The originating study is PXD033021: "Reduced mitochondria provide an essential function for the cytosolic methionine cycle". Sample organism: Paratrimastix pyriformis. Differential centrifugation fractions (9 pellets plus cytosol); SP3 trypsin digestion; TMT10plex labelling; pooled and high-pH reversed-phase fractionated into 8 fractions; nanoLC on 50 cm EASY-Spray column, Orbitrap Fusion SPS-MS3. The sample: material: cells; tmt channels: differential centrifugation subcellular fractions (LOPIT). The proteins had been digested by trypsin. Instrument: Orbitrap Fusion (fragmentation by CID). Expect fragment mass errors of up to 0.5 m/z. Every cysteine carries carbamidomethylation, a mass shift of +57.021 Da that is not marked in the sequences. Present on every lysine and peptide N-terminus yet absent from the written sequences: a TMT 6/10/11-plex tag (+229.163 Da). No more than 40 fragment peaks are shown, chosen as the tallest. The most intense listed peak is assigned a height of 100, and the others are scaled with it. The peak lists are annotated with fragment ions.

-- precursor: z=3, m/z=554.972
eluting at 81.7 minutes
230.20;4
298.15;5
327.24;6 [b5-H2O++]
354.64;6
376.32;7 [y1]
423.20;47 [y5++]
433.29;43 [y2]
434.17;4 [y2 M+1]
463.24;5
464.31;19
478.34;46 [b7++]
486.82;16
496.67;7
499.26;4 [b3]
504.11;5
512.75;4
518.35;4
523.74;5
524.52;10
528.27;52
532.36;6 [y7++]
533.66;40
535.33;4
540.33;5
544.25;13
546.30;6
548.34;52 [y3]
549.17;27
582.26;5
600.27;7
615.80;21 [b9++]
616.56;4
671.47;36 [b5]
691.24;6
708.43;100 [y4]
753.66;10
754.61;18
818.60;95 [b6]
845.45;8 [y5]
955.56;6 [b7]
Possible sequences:
1. GVLTAFHCDGK: 0.99
Modified residues: only the fixed ones; From protein: F-box domain-containing protein (PAPYR_4263, A0ABQ8UM63); Protein positions: 503-513; Taxon: Paratrimastix pyriformis; Neutral mass: 1661.894 Da; Stretches of unproven order: G1-L3